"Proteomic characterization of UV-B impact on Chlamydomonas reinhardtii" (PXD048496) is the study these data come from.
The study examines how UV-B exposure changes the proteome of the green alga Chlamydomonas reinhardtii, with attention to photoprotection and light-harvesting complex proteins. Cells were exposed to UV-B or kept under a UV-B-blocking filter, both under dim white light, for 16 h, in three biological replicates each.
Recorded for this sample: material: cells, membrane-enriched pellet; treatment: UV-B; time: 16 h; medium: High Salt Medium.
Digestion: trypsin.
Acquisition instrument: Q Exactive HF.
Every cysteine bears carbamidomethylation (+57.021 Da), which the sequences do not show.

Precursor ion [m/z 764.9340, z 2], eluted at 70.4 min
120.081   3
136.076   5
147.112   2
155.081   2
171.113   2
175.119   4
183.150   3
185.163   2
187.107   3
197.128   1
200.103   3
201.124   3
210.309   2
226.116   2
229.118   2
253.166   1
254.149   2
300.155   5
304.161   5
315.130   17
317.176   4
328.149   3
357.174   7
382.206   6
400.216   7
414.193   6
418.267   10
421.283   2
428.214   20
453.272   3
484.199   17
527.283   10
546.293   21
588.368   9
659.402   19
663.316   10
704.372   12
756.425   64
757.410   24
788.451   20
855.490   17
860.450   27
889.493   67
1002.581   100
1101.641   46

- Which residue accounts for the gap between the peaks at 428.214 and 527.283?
  Gap of 99.069 observed, consistent with residue mass 99.068 for valine (V).

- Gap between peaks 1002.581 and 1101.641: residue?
  A difference of 99.060 is observed; it matches valine (V), residue mass 99.068.

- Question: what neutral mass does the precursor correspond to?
  1527.853 Da, which is the difference m/z − 1.00728 multiplied by 2.

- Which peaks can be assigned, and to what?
  147.112 is y1, 171.113 is int. GL, 200.103 is b3, 201.124 is int. LS, 229.118 is int. DI, 300.155 is int. ADI, 315.130 is b4, 400.216 is a5, 418.267 is y4, 428.214 is b5, 527.283 is b6, 588.368 is y6, 659.402 is y7, 756.425 is prec-NH3^2, 788.451 is y8, 889.493 is y9, 1002.581 is y10, 1101.641 is y11

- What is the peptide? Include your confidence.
  GAADIVLTEAGLSAIK 99%

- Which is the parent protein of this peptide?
  Plasma membrane ATPase (PMA2, Q93Z22), residues 633 to 648.

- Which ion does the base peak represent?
  mz=1002.581; ion=y10; description=the last 10 residues (LTEAGLSAIK), charge 1+